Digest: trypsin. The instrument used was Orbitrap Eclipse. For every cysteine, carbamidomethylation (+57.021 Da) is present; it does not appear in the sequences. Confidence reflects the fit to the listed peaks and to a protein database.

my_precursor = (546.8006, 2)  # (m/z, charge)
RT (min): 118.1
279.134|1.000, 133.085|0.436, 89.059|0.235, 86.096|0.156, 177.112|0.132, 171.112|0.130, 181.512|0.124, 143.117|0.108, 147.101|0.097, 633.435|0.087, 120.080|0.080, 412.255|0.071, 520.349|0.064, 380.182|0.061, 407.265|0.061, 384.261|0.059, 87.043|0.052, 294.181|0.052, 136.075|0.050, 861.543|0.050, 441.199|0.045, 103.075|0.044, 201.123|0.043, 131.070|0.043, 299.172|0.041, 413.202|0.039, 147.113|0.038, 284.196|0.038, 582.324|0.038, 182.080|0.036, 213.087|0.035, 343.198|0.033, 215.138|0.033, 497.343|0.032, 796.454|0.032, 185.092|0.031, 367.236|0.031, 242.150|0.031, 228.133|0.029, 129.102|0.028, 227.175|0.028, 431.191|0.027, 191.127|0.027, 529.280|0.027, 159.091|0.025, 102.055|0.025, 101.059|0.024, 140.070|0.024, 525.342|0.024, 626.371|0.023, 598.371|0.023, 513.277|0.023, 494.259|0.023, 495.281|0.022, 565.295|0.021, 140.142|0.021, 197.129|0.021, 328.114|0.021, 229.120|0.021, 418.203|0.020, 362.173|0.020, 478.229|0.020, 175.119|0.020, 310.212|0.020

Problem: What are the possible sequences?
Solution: GLLGALTSTPY [99%]

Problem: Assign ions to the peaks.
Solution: imm(L/I) at 86.096 | imm(Y) at 136.075 | a2 at 143.117 | b2 at 171.112 | y1 at 182.080 | internal-LGA at 242.150 | y2 at 279.134 | b3 at 284.196 | internal-GALT at 343.198 | y3-H2O at 362.173 | y3 at 380.182 | a5 at 384.261 | b5 at 412.255 | a6 at 497.343 | b6 at 525.342 | b9-H2O at 796.454

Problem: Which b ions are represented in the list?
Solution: b2, b3, b5 and b6.